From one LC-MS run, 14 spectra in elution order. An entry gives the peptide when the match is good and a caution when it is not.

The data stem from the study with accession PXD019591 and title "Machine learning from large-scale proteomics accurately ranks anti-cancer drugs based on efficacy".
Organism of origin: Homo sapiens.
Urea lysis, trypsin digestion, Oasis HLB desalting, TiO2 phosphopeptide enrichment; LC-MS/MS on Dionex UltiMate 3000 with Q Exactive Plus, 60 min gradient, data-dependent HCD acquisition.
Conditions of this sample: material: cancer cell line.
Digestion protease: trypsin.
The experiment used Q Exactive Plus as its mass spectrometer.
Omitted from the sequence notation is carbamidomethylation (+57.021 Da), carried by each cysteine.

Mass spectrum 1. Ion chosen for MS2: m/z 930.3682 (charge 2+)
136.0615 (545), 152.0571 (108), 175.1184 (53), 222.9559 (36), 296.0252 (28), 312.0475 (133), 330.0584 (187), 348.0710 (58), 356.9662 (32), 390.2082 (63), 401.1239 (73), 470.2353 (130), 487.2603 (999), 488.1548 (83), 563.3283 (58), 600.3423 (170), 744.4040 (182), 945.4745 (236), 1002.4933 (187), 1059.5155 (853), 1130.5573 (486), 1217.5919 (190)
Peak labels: 175.12: y1; 390.21: y3; 487.26: y4; 600.34: y5; 744.40: y7; 945.47: y10; 1002.49: y11; 1059.52: y12; 1130.56: y13; 1217.59: y14; 470.24: y4-NH3; 401.12: b5-H2O; 488.15: b6-H3PO4
Peptide: GGGSCS[Phospho]GSAGGGGSGSLPSQR [0.50]; else GGGS[Phospho]CSGSAGGGGSGSLPSQR [0.45]
Too few site-determining ions to place the modification firmly.
Protein: Protein CASC3 (CASC3, O15234)
Taxon: Homo sapiens
Precursor neutral mass: 1858.722 Da

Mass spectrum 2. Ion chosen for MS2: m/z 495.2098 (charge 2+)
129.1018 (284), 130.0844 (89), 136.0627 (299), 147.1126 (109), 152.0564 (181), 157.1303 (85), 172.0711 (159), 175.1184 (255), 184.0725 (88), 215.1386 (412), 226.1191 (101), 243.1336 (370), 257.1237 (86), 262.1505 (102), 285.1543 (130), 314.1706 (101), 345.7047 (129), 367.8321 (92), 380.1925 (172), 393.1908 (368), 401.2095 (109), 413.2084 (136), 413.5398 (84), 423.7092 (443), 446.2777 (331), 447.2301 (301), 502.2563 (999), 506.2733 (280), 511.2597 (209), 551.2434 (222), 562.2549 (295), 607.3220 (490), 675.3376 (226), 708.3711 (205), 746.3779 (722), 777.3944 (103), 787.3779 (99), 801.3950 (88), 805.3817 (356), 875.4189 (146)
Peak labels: 175.12: y1; 262.15: y2; 393.19: y3; 506.27: y4; 607.32: y5; 708.37: y6; 777.39: y7-H3PO4; 184.07: b2-H3PO4
Peptide: NS[Phospho]TTIMSR [0.99]
PTMs: phosphorylation on S2
Calculated monoisotopic mass: 988.4049 Da
Protein: PABIR family member 2 (PABIR2, Q7Z309)
Taxon: Homo sapiens
Precursor neutral mass: 988.405 Da
Residues whose order the peaks leave open: N1-S2

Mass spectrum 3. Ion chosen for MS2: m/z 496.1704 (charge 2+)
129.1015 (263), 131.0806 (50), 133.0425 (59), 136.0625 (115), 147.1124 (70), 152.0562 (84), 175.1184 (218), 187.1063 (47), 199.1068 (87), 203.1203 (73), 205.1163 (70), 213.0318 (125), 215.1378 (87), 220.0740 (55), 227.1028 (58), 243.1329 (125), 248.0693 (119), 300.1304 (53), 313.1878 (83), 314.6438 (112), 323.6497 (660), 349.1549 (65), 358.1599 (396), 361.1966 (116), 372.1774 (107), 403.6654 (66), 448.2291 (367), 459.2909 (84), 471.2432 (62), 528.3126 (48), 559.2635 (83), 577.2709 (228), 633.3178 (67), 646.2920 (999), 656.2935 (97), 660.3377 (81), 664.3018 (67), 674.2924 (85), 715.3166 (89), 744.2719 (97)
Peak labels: 175.12: y1; 361.20: y2; 448.23: y3; 577.27: y4; 744.27: y5; 248.07: b2; 559.26: y4-H2O; 646.29: y5-H3PO4; 323.65: y5-H3PO4++; 403.67: y6-H3PO4++; 220.07: a2; 133.04: imm C(cam)
Peptide: SCS[Phospho]ESWR [0.99]
PTMs: phosphorylation on S3
Calculated monoisotopic mass: 990.3266 Da
Protein: Rho guanine nucleotide exchange factor 18 (ARHGEF18, Q6ZSZ5)
Taxon: Homo sapiens
Precursor neutral mass: 990.326 Da
Residues whose order the peaks leave open: S1-C2

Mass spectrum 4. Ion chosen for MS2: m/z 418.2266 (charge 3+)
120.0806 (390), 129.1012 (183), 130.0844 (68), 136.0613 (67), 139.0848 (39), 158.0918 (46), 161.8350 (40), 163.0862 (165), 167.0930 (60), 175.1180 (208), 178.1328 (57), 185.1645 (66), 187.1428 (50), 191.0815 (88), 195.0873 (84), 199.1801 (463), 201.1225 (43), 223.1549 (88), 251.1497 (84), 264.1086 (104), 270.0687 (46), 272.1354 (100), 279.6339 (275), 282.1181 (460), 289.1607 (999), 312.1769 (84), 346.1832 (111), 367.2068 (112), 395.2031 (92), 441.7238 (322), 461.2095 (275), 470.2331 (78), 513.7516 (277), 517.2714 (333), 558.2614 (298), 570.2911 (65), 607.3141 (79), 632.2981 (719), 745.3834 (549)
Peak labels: 175.12: y1; 289.16: y2; 517.27: y4; 632.30: y5; 745.38: y6; 441.72: y7++; 470.23: y8++; 513.75: y9++; 570.29: y10++; 158.09: y1-NH3; 272.14: y2-NH3; 199.18: a2; 167.09: int(GH-CO); 195.09: int(GH); 201.12: int(IS); 223.15: int(HI-CO); 251.15: int(HI); 264.11: int(SGH-H2O); 282.12: int(SGH); 395.20: int(ISGH)
Peptide: IISGHIDLDNR [0.99]
PTMs: none
Calculated monoisotopic mass: 1251.6571 Da
Protein: E3 UFM1-protein ligase 1 (UFL1, O94874)
Taxon: Homo sapiens
Precursor neutral mass: 1251.658 Da
Residues whose order the peaks leave open: L8-D9

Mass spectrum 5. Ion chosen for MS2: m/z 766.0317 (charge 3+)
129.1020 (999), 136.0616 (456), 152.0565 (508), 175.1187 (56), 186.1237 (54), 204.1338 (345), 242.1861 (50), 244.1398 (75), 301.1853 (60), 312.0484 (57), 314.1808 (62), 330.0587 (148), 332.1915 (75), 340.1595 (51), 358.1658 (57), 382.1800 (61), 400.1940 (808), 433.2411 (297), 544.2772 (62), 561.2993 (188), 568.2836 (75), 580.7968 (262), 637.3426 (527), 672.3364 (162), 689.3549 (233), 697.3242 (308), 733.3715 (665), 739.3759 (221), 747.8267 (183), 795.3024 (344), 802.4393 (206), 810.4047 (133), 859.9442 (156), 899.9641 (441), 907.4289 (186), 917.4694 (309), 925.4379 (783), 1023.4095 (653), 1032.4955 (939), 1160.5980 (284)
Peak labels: 204.13: y2; 332.19: y3; 433.24: y4; 561.30: y5; 689.35: y6; 802.44: y7; 917.47: y8; 1032.50: y9; 1160.60: y10; 580.80: y10++; 637.34: y11++; 899.96: y16++; 244.14: b2; 795.30: b7; 1023.41: b9; 747.83: b13++; 129.10: y1-H2O; 186.12: y2-H2O; 314.18: y3-H2O; 544.28: y5-NH3; 672.34: y6-NH3; 400.19: b4-H3PO4; 568.28: b6-H3PO4; 697.32: b7-H3PO4; 810.40: b8-H3PO4; 925.44: b9-H3PO4; 733.37: prec-H3PO4+++; 242.19: int(LK)
Peptide: RSSS[Phospho]PAELDLKDDLQQTQGK [0.80]; else RSS[Phospho]SPAELDLKDDLQQTQGK [0.10]
Too few site-determining ions to place the modification firmly.
Protein: Ral GTPase-activating protein subunit alpha-2 (RALGAPA2, Q2PPJ7)
Taxon: Homo sapiens
Precursor neutral mass: 2295.073 Da

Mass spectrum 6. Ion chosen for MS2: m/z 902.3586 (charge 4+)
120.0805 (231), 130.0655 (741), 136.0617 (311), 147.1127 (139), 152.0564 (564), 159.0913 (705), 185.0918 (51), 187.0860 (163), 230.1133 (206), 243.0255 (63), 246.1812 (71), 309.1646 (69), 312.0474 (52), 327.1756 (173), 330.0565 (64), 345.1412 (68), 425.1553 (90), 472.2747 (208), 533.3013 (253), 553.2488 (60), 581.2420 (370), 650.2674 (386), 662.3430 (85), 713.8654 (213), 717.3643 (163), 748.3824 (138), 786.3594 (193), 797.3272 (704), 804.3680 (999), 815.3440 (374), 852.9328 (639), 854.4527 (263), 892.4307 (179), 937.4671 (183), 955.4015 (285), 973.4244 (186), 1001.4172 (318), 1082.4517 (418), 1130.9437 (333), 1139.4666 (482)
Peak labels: 147.11: y1; 533.30: y5; 662.34: y6; 892.43: y8; 425.16: b3; 581.24: b5; 815.34: b7; 1001.42: b8; 1082.45: y19-H3PO4++; 327.18: b3-H3PO4; 650.27: b6-H2O; 717.36: b7-H3PO4; 797.33: b7-H2O; 553.25: a5; 973.42: a8; 230.11: int(TQ); 345.14: int(TQD); 120.08: imm F; 159.09: imm W
Peptide: RS[Phospho]TGVSFWTQDSDENEQEQQS[Phospho]DTEEGSNKK [0.40]; else RS[Phospho]TGVSFWTQDS[Phospho]DENEQEQQSDTEEGSNKK [0.20]; else RST[Phospho]GVSFWTQDSDENEQEQQS[Phospho]DTEEGSNKK [0.15]; else RST[Phospho]GVSFWTQDS[Phospho]DENEQEQQSDTEEGSNKK [0.10]
Too few site-determining ions to place the modification firmly.
Protein: Protein phosphatase 1 regulatory subunit 12A (PPP1R12A, O14974)
Taxon: Homo sapiens
Precursor neutral mass: 3605.405 Da

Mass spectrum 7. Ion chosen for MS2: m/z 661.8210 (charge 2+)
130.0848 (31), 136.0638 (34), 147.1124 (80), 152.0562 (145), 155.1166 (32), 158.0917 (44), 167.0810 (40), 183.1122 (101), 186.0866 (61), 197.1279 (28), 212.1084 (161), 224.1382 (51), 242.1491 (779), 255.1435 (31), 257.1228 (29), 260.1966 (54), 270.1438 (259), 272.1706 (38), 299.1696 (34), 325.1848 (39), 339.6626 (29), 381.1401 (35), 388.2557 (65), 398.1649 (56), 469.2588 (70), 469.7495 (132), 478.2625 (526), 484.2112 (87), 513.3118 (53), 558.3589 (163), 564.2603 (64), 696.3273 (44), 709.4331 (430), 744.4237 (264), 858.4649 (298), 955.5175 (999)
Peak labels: 147.11: y1; 260.20: y2; 388.26: y3; 558.36: y5; 744.42: y7; 858.46: y8; 955.52: y9; 478.26: y9++; 130.08: y1-NH3; 469.26: y9-H2O++; 469.75: y9-NH3++; 270.14: b3-H3PO4; 242.15: int(LQ); 299.17: int(GLQ); 325.18: int(LPN); 398.16: int(PNGE)
Peptide: SS[Phospho]LPNGEGLQLK [0.50]; else S[Phospho]SLPNGEGLQLK [0.45]
Too few site-determining ions to place the modification firmly.
Protein: Protein phosphatase 1H (PPM1H, Q9ULR3)
Taxon: Homo sapiens
Precursor neutral mass: 1321.627 Da

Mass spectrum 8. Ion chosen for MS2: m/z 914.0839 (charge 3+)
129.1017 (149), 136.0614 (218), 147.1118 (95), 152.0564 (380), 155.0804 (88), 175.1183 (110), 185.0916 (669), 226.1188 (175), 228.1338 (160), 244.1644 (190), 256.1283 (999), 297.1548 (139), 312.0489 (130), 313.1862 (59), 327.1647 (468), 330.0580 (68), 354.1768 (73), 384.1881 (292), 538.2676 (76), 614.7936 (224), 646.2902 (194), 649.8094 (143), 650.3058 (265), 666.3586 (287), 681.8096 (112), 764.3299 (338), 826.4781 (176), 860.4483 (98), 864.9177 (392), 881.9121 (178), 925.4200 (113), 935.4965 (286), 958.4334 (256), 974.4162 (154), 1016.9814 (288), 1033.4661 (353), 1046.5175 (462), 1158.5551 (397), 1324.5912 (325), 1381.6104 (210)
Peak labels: 147.11: y1; 244.16: y2; 764.33: y7; 1033.47: y10; 974.42: y18++; 185.09: b2; 256.13: b3; 327.16: b4; 384.19: b5; 129.10: y1-H2O; 313.19: y3-H3PO4; 666.36: y7-H3PO4; 935.50: y10-H3PO4; 881.91: y17-H3PO4++; 925.42: y18-H3PO4++; 1158.56: y24-H3PO4++; 228.13: a3; 155.08: int(GP); 226.12: int(AGP); 297.15: int(AAGP); 354.18: int(PGAQ)
Peptide: [Acetyl]-AAAAGPGAALSPRPCDSDPATPGAQS[Phospho]PK [0.90]
PTMs: acetylation on the N-terminus and phosphorylation on S26
Calculated monoisotopic mass: 2739.2324 Da
Protein: PHD finger protein 10 (PHF10, Q8WUB8)
Taxon: Homo sapiens
Precursor neutral mass: 2739.230 Da
Residues whose order the peaks leave open: A1-A2, P6-L10, S11-D18, P19-T21, P22-S26

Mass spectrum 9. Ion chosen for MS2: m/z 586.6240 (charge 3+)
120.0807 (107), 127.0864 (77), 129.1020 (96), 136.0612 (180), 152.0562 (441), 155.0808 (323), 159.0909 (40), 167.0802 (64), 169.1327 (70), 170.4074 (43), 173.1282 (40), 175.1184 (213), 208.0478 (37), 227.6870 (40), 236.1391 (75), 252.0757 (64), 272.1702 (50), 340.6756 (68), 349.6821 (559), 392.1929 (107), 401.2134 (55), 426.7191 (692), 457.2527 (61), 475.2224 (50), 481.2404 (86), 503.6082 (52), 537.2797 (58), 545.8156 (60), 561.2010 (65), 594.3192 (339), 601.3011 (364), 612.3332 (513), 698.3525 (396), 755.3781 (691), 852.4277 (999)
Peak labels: 175.12: y1; 457.25: y4; 601.30: y6; 698.35: y7; 349.68: y7++; 755.38: y8; 852.43: y9; 426.72: y9++; 340.68: y7-H2O++; 612.33: b6-H3PO4; 173.13: a2; 127.09: int(PG-CO); 155.08: int(PG)
Peptide: ISQTS[Phospho]LPVPGPGSGPQR [0.55]; else IS[Phospho]QTSLPVPGPGSGPQR [0.20]; else ISQT[Phospho]SLPVPGPGSGPQR [0.10]
Too few site-determining ions to place the modification firmly.
Protein: Isoform 2 of Ribosomal protein S6 kinase alpha-1 (RPS6KA1, Q15418-2)
Taxon: Homo sapiens
Precursor neutral mass: 1756.850 Da

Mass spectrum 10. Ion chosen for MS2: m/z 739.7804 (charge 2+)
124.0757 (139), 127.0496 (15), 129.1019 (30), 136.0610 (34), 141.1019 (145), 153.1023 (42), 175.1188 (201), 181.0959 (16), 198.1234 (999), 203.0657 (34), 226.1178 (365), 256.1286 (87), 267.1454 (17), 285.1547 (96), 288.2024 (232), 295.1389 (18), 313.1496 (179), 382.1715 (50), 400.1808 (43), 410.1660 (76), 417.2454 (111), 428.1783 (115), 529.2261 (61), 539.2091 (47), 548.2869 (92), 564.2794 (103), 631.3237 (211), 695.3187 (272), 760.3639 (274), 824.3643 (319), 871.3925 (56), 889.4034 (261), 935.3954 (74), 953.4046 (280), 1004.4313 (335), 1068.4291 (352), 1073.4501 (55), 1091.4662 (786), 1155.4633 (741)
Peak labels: 175.12: y1; 288.20: y2; 417.25: y3; 548.29: y4; 695.32: y5; 824.36: y6; 953.40: y7; 1068.43: y8; 1155.46: y9; 631.32: y5-CH4SO; 760.36: y6-CH4SO; 889.40: y7-CH4SO; 935.40: y7-H2O; 1004.43: y8-CH4SO; 1091.47: y9-CH4SO; 127.05: b2-H3PO4; 226.12: b3-H3PO4; 313.15: b4-H3PO4; 428.18: b5-H3PO4; 203.07: int(SD)
Peptide: GS[Phospho]VSDEEM[Oxidation]MELR [0.50]; else GS[Phospho]VSDEEMM[Oxidation]ELR [0.45]
Too few site-determining ions to place the modification firmly.
Protein: Plastin-2 (LCP1, P13796)
Taxon: Homo sapiens
Precursor neutral mass: 1477.546 Da

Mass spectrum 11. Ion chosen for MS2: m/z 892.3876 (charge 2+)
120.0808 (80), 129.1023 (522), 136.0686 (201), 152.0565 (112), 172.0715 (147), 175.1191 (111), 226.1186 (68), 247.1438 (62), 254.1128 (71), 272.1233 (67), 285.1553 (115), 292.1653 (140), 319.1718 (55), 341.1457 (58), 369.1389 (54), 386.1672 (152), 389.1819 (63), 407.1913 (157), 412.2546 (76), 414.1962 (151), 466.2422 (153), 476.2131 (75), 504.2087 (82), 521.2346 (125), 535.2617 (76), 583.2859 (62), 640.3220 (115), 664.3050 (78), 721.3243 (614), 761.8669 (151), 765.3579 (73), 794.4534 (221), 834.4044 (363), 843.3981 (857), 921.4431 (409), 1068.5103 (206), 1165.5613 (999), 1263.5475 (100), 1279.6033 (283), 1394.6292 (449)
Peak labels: 175.12: y1; 319.17: y3; 466.24: y4; 1263.55: y11; 292.17: b2; 407.19: b3; 521.23: b4; 765.36: b6; 535.26: y5-H3PO4; 664.31: y6-H3PO4; 721.32: y7-H3PO4; 834.40: y8-H3PO4; 921.44: y9-H3PO4; 1068.51: y10-H3PO4; 1165.56: y11-H3PO4; 583.29: y11-H3PO4++; 1279.60: y12-H3PO4; 1394.63: y13-H3PO4; 761.87: y14-H3PO4++; 389.18: b3-H2O; 504.21: b4-NH3; 843.40: prec-H3PO4++; 120.08: imm F
Peptide: YKDNPFSLGES[Phospho]FGSR [0.99]
PTMs: phosphorylation on S11
Calculated monoisotopic mass: 1782.7614 Da
Protein: ADP-ribosylation factor GTPase-activating protein 2 (ARFGAP2, Q8N6H7)
Taxon: Homo sapiens
Precursor neutral mass: 1782.761 Da
Residues whose order the peaks leave open: Y1-K2, P5-F6, S7-S11, G13-S14

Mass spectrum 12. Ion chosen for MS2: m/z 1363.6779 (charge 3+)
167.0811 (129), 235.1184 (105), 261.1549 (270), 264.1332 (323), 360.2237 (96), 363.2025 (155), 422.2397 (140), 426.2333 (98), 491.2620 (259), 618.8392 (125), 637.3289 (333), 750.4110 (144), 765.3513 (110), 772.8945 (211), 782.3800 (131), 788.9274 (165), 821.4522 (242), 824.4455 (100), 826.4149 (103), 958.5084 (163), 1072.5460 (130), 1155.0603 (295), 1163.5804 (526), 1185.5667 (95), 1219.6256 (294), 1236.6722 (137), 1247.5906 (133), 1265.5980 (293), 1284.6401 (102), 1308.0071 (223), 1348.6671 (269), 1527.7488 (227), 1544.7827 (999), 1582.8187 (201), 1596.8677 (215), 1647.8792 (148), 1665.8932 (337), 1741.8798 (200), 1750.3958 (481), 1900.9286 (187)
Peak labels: 261.15: y2; 360.22: y3; 637.33: y5; 750.41: y6; 821.45: y7; 958.51: y8; 1072.55: y9; 1219.63: y10; 1348.67: y11; 1544.78: y13; 772.89: y13++; 1900.93: y16; 1163.58: y20++; 1308.01: y36+++; 1527.75: y13-NH3; 1155.06: y20-NH3++; 1741.88: y32-H2O++; 167.08: b2-H3PO4; 264.13: b3-H3PO4; 363.20: b4-H3PO4; 491.26: b5-H3PO4; 826.41: b8-H3PO4; 1236.67: b12-H3PO4; 618.84: b12-H3PO4++; 1665.89: b17-H3PO4; 235.12: int(PH); 422.24: int(PPVQ); 426.23: int(PSLQ)
Peptide: S[Phospho]PPVQPHTPVTISLGTAPSLQNNQPVEFNHAINYVNK [0.85]; else SPPVQPHT[Phospho]PVTISLGTAPSLQNNQPVEFNHAINYVNK [0.10]
Too few site-determining ions to place the modification firmly.
PTMs: phosphorylation on S1
Calculated monoisotopic mass: 4088.0157 Da
Protein: Paired amphipathic helix protein Sin3a (SIN3A, Q96ST3)
Taxon: Homo sapiens
Precursor neutral mass: 4088.012 Da
Residues whose order the peaks leave open: P2-A17, P18-Q21, N22-Q24, P25-V26, N33-Y34, N36-K37

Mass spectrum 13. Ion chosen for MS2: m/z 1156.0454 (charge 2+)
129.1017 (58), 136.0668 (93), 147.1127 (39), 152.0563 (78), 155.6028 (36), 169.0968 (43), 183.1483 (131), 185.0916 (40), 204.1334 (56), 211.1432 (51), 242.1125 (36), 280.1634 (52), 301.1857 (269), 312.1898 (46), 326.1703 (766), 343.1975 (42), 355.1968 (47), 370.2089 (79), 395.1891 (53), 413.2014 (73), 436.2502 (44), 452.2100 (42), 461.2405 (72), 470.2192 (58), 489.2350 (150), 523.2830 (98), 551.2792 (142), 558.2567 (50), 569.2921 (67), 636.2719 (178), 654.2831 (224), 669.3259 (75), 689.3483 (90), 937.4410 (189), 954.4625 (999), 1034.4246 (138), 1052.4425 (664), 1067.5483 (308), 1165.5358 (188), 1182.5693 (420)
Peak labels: 147.11: y1; 204.13: y2; 301.19: y3; 1052.44: y10; 1165.54: y11; 569.29: b6; 370.21: y4-H3PO4; 669.33: y7-H3PO4; 954.46: y10-H3PO4; 1034.42: y10-H2O; 1067.55: y11-H3PO4; 1182.57: y12-H3PO4; 436.25: b5-H2O; 551.28: b6-H2O; 129.10: a2; 183.15: int(PL-CO); 185.09: int(SP); 211.14: int(PL); 242.11: int(GSP); 326.17: int(PLD); 355.20: int(GSPL); 413.20: int(SPLD); 489.24: int(PLDY); 689.35: int(PLDYSL)
Peptide: VGSPLDYSLVDLPSTNGQS[Phospho]PGK [0.90]
PTMs: phosphorylation on S19
Calculated monoisotopic mass: 2310.0781 Da
Protein: Remodeling and spacing factor 1 (RSF1, Q96T23)
Taxon: Homo sapiens
Precursor neutral mass: 2310.076 Da
Residues whose order the peaks leave open: V1-D6, Y7-D11, P13-S19

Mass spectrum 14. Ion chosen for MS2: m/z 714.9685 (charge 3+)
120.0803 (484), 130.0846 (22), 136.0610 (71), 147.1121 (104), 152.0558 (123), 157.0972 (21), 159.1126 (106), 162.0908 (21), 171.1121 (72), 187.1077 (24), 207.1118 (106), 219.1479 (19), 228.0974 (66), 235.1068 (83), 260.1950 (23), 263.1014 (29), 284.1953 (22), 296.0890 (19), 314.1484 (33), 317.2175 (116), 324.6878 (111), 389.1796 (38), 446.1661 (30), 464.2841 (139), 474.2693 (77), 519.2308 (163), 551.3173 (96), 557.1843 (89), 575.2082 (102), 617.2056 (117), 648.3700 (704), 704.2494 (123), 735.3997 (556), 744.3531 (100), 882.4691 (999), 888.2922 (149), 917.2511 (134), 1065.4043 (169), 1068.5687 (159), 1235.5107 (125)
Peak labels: 147.11: y1; 260.20: y2; 317.22: y3; 159.11: y3++; 464.28: y4; 551.32: y5; 648.37: y6; 324.69: y6++; 735.40: y7; 882.47: y8; 1068.57: y10; 263.10: b2; 917.25: b7; 130.08: y1-NH3; 446.17: b4-H3PO4; 575.21: b5-H3PO4; 704.25: b6-H3PO4; 235.11: a2; 171.11: int(GL); 187.11: int(SV); 389.18: int(PSFG); 120.08: imm F
Peptide: FDS[Phospho]NEEDSASVFSPSFGLK [0.98]
PTMs: phosphorylation on S3
Calculated monoisotopic mass: 2141.8831 Da
Protein: DNA topoisomerase 2-beta (TOP2B, Q02880)
Taxon: Homo sapiens
Precursor neutral mass: 2141.884 Da
Residues whose order the peaks leave open: F1-D2, S3-D7, S8-A9, S10-V11